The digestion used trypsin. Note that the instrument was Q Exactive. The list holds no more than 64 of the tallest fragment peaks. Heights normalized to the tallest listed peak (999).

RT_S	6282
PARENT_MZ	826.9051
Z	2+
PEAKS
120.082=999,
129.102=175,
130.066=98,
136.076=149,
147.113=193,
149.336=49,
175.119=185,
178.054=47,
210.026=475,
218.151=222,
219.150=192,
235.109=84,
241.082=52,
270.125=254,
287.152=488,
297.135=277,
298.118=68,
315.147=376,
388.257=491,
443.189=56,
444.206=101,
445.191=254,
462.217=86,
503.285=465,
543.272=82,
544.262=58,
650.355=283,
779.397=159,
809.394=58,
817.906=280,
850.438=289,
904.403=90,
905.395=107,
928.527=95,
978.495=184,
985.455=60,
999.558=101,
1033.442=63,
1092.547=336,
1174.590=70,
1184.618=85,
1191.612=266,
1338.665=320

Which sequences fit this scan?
{"QWFVNQAEFN[+0.9840]GIAK": "confident, 99%"}

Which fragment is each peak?
immonium F at 120.082 | y4 at 388.257 | a2 at 287.152 | y5 at 503.285 | b2 at 315.147 | y10 at 1092.547 | y12 at 1338.665 | y8 at 850.438 | y6 at 650.355 | prec-H2O²⁺ at 817.906 | b2-H2O at 297.135 | y11 at 1191.612 | b3-NH3 at 445.191 | y2 at 218.151 | y1 at 147.113 | y9 at 978.495 | y1-H2O at 129.102 | y7 at 779.397 | b3-H2O at 444.206 | b3 at 462.217 | b4-H2O at 543.272 | y11-NH3 at 1174.590 | b2-NH3 at 298.118 | b8-H2O at 985.455 | b4-NH3 at 544.262 | internal NQAE at 443.189

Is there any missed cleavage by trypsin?
Zero.